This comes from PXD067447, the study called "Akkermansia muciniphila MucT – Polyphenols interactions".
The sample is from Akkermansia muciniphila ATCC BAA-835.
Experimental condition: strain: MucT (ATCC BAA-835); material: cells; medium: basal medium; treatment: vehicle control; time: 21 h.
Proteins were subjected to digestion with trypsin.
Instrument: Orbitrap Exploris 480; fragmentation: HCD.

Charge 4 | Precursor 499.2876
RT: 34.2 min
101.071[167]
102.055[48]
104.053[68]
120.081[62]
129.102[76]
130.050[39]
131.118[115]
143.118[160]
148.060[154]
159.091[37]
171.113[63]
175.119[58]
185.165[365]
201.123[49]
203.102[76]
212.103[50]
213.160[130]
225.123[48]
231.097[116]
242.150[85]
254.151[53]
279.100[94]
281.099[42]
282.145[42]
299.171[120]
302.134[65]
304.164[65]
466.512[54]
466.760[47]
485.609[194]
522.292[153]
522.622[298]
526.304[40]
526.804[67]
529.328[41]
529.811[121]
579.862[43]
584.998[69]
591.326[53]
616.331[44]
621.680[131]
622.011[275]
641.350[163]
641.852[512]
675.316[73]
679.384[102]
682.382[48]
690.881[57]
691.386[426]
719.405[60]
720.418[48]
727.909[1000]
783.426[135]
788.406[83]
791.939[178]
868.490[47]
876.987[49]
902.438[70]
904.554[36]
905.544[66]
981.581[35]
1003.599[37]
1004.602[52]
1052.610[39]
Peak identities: 175.119 -> y1, 304.164 -> y2, 679.384 -> y10++, 727.909 -> y11++, 485.609 -> y11+++, 791.939 -> y12++, 876.987 -> y14++, 584.998 -> y14+++, 242.150 -> b2, 299.171 -> b3, 783.426 -> y12-NH3++, 225.123 -> b2-NH3, 282.145 -> b3-NH3, 101.071 -> imm Q, 102.055 -> imm E, 159.091 -> imm W
Best hit: IQGIQPLWKEVLREER
P(correct): 0.99
Not ruled out: none in contention
Mods: none; Chemical formula: C90H148N26O25; Calculated monoisotopic mass: 1993.1109 Da; Mass error: +5.2 ppm; Bond coverage: 7 of 15; Protein: PDZ domain-containing protein (Amuc_2107, B2UPN8); Species: Akkermansia muciniphila; Observed mass: 1993.121 Da; Order not shown by the fragments: I1-Q2, L7-E14